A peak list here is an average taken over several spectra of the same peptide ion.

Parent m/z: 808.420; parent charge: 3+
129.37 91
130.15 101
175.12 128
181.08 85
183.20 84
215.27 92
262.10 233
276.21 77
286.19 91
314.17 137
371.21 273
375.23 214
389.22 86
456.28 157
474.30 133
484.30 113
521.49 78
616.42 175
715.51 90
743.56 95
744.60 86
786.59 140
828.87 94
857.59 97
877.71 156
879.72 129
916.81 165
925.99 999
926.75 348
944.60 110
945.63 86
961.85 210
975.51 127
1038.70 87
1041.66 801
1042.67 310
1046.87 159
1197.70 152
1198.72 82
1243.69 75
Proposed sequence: EW(ox)GLFQVVNHGVPSAAVAELQR
Estimated confidence: 99%
Other candidates: -
Mods: oxidation on W2 | Matched intensity: 49% | Backbone bonds with an ion: 12 of 21
Fragment ions: {"175.12": "y1", "286.19": "y2-NH3", "314.17": "b2-H2O", "371.21": "b3-H2O", "389.22": "b3", "474.30": "a4", "484.30": "b4-H2O", "521.49": "y10^2", "616.42": "y5", "715.51": "y6", "786.59": "y7", "857.59": "y8", "944.60": "y9", "961.85": "y18^2", "975.51": "b8", "1041.66": "y10", "1042.67": "y10 isotope", "1046.87": "y20^2", "1197.70": "y12"}

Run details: The sample originates from Zea mays. Fragmentation: HCD. Fragment tolerance: 0.5 m/z.